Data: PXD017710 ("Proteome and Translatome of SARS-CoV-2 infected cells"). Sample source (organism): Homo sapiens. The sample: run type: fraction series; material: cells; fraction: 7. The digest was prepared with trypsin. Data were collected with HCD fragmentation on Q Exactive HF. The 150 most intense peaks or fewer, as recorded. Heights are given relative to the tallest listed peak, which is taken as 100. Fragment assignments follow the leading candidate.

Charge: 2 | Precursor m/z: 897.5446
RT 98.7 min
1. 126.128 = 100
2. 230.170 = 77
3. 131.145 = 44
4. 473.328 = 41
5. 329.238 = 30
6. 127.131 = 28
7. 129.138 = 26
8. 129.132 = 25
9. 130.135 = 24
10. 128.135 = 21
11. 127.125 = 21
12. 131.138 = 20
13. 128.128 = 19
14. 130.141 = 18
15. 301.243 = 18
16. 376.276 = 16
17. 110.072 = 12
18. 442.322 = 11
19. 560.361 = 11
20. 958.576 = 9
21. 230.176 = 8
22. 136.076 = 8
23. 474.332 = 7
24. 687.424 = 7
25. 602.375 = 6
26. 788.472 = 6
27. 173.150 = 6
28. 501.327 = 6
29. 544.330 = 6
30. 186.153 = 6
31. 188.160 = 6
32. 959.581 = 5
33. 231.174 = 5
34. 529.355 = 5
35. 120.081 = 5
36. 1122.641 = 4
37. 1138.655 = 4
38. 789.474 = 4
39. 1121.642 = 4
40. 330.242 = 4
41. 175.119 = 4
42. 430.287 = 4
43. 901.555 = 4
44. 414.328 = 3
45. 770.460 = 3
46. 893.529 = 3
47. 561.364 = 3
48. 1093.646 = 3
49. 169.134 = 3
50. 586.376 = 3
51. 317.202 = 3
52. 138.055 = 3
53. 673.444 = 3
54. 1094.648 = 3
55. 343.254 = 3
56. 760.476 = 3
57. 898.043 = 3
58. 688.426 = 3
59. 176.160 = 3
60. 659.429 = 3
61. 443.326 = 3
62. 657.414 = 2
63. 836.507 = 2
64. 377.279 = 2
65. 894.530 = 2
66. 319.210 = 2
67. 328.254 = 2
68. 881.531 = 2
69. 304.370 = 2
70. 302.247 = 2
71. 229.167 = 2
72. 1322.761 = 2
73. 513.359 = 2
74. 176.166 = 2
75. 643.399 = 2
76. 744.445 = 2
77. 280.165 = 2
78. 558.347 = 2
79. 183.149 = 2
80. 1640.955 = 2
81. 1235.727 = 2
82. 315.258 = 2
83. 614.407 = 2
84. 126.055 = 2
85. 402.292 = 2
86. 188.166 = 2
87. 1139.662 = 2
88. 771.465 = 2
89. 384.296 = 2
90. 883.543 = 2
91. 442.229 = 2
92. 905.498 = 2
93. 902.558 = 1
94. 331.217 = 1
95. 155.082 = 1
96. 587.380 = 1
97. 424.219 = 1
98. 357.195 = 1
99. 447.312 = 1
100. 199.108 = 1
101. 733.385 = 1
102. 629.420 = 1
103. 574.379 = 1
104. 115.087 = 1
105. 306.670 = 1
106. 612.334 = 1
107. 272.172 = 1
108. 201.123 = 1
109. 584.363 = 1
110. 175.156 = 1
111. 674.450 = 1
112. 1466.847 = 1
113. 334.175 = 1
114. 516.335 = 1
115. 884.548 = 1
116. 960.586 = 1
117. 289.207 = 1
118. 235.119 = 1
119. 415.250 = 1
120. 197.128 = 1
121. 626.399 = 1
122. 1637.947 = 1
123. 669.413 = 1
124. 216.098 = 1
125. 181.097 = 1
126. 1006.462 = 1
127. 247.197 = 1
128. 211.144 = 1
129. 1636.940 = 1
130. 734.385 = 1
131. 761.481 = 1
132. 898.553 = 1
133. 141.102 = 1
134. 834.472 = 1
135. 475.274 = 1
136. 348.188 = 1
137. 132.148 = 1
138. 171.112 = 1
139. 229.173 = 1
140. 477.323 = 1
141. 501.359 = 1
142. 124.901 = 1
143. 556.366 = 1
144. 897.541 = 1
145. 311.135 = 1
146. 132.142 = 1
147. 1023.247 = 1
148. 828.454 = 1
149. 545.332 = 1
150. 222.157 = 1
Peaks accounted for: reporter ion (126.128), reporter ion (127.125), reporter ion (127.131), reporter ion (128.128), reporter ion (128.135), reporter ion (129.132), reporter ion (129.138), reporter ion (130.135), reporter ion (130.141), reporter ion (131.138), reporter ion (131.145), reporter ion+i (132.142), reporter ion+i (132.148), immonium Y (136.076), internal LG (171.112), internal IS (201.123), tag ion (230.170), tag ion+i (231.174), a1 (301.243), a1+i (302.247), b1 (329.238), b1+i (330.242), internal LGY (334.175), y1 (376.276), y1+i (377.279), a2 (414.328), b2 (442.322), b2+i (443.326), y2 (473.328), y2+i (474.332), a3 (501.359), b3 (529.355), y3 (560.361), y3+i (561.364), b4 (586.376), b4+i (587.380), a5 (659.429), b5-H2O (669.413), y4 (673.444), y4+i (674.450), b5 (687.424), b5+i (688.426), a6 (760.476), a6+i (761.481), b6-H2O (770.460), b6-H2O+i (771.465), b6 (788.472), b6+i (789.474), y5 (836.507), b7-H2O (883.543), b7-H2O+i (884.548), y6 (893.529), y6+i (894.530), prec(2+) (897.541), b7 (901.555), b7+i (902.558), b8 (958.576), b8+i (959.581), b8+2i (960.586), a9 (1093.646), a9+i (1094.648), b9 (1121.642), b9+i (1122.641)
Top candidate: [TMT6plex]-VISGTTLGYLSPK[TMT6plex]
Certainty: 99%
Modified residues: a TMT 6/10/11-plex tag on the N-terminus and a TMT 6/10/11-plex tag on K13
Theoretical neutral mass: 1793.0704 Da
Error: +2.3 ppm
Intensity explained: 79%
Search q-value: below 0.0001
Protein: Double-stranded RNA-binding protein Staufen homolog 2 (STAU2, Q9NUL3)
Residues: 430-442
Protein's organism: Homo sapiens
Order not shown by the fragments: none